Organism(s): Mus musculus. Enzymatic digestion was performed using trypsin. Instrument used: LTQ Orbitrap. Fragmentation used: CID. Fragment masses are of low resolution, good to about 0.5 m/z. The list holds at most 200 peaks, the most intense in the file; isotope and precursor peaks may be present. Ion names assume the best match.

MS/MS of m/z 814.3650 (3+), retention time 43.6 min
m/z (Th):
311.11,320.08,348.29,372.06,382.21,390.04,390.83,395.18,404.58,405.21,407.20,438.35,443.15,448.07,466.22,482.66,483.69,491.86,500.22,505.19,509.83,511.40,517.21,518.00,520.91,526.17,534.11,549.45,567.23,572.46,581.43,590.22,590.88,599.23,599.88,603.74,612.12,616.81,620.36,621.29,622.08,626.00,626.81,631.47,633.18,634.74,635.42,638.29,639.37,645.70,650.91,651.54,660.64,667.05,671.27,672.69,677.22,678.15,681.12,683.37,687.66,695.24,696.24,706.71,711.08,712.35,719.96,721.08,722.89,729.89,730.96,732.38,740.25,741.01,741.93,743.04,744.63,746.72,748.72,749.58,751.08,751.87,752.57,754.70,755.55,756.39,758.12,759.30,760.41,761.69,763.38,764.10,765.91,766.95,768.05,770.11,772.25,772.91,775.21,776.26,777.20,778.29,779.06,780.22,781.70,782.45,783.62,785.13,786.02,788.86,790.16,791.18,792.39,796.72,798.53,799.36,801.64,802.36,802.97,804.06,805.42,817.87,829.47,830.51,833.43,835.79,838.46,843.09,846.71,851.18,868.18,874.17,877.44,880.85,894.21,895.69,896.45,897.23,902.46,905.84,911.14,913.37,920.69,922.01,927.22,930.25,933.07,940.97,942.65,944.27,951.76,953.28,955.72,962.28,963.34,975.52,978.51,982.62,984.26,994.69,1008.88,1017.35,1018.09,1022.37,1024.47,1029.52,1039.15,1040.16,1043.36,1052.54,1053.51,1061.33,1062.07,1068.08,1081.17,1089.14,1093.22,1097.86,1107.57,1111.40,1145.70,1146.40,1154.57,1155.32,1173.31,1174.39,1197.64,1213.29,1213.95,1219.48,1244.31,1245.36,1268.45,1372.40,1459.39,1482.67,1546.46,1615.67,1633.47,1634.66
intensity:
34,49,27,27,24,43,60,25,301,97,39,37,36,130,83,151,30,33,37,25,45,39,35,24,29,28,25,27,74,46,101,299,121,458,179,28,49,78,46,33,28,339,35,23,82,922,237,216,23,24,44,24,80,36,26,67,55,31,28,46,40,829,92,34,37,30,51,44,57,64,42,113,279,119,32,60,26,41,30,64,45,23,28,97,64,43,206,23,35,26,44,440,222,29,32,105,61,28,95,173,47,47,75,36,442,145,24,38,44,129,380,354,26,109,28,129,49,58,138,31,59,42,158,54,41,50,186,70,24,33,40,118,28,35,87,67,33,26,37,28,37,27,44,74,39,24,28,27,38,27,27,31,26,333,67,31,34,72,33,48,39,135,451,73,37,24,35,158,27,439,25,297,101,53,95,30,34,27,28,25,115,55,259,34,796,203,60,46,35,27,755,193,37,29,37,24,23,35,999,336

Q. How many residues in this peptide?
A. The peptide has 23 residues.

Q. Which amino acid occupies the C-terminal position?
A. D, that is, aspartate.

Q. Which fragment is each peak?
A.
- 320.08: y2 +WD
- 765.91: y6
- 962.28: y8 +PV
- 1173.31: y10 +PN
- 1244.31: y11 +A
- 1372.40: y12 +Q
- 1459.39: y13 +S
- 1546.46: y14 +S
- 1633.47: y15 +S
- 466.22: b4
- 567.23: b5 +T
- 638.29: b6 +A
- 695.24: b7 +G
- 404.58: b8++ +I
- 599.23: b12++
- 1268.45: b13 +A
- 634.74: b13++
- 740.25: b15++ +PN
- 788.86: b16++ +P
- 838.46: b17++ +V
- 1018.09: b20++ +DDE
- 1061.33: b21++ +S
- 1154.57: b22++ +W
- 633.18: y5-H2O
- 590.22: b12-H2O++
- 829.47: b17-H2O++
- 1052.54: b21-H2O++
- 448.07: b4-H2O or b9++
- 639.37: b6 iso1
- 696.24: b7 iso1
- 766.95: y6 iso1
- 963.34: y8 iso1
- 1174.39: y10 iso1
- 1245.36: y11 iso1
- 1634.66: y15 iso1

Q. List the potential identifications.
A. HTLNTAGISSSQAPNPVDDESWD (prob. 99%)

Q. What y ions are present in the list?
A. y2, y6, y8, y10, y11, y12, y13, y14 and y15.